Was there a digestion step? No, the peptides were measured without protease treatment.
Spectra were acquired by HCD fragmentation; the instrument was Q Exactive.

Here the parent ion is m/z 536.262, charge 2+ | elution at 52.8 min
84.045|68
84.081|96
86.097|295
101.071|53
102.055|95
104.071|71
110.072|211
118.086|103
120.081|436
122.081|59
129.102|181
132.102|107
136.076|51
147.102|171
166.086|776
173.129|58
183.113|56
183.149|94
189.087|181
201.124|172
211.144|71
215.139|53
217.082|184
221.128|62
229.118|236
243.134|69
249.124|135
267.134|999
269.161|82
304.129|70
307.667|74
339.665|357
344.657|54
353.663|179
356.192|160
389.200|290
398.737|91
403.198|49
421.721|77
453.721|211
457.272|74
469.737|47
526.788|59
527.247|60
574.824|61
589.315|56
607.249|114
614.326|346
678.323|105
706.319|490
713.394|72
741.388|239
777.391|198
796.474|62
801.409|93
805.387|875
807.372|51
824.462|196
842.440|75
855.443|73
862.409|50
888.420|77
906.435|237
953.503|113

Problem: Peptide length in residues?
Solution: Residue count: 9.

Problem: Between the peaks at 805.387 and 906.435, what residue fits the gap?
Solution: The residue mass of threonine (T) is 101.048, which matches the gap of 101.048.

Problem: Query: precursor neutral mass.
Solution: 1070.509 Da, calculated as (m/z − 1.00728) × 2.

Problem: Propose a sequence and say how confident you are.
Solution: SESRM(ox)VVTF (very high)

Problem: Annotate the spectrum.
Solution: 84.05 = E-18 immonium; 102.06 = E immonium; 120.08 = F immonium; 166.09 = y1; 173.13 = VT-28 internal; 183.11 = VT-18 internal; 189.09 = a2; 201.12 = VT internal; 217.08 = b2; 249.12 = y2-18; 267.13 = y2; 304.13 = b5^2; 344.66 = b6-18^2; 353.66 = b6^2; 403.20 = b7^2; 453.72 = b8^2; 607.25 = b5; 678.32 = a6; 706.32 = b6; 741.39 = b7-64; 777.39 = a7; 805.39 = b7; 842.44 = b8-64; 855.44 = y7; 888.42 = b8-18; 906.44 = b8

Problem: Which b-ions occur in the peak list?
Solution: b2, b5, b6, b7 and b8.